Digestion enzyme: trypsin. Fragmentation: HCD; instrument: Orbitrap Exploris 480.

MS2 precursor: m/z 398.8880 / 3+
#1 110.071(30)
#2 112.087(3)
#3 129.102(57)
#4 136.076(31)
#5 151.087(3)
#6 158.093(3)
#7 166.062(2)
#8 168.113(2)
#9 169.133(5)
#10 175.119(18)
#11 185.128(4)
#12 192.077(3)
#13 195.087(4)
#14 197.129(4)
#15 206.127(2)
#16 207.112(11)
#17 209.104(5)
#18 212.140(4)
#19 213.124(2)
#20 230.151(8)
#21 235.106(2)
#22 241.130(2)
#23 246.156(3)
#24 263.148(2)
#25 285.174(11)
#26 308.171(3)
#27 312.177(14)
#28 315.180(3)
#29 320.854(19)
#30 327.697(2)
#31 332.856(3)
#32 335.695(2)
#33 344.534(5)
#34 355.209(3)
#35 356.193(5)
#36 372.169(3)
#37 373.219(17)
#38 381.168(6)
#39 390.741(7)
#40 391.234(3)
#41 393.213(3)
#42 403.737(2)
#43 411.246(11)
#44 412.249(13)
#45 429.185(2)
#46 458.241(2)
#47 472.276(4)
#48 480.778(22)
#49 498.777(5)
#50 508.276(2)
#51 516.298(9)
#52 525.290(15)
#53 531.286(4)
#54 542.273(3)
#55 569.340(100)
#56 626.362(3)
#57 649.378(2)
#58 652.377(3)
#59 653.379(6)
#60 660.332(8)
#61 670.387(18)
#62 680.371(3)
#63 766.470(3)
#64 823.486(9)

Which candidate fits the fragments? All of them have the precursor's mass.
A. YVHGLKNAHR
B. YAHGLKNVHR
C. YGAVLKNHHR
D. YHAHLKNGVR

The answer is B. A count of matched b and y ions gives 3 for A, 16 for B, 3 for C and 5 for D.

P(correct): 0.99
Fragment matches: 136.08 -> Y immonium, 110.07 -> H immonium, 480.78 -> y8 2+, 320.85 -> y8 3+, 175.12 -> y1, 525.29 -> y4, 312.18 -> y2, 412.25 -> y7 2+, 207.11 -> a2, 411.25 -> y3, 516.30 -> y9 2+, 823.49 -> y7, 653.38 -> y5, 344.53 -> y9 3+, 372.17 -> b3, 112.09 -> R-NH3 immonium, 158.09 -> y1-NH3, 393.21 -> precursor-NH3 3+, 542.27 -> b5, 308.17 -> int. HGL, 766.47 -> y6, 206.13 -> y3 2+, 403.74 -> y7-NH3 2+, 263.15 -> y4 2+, 429.19 -> b4, 235.11 -> b2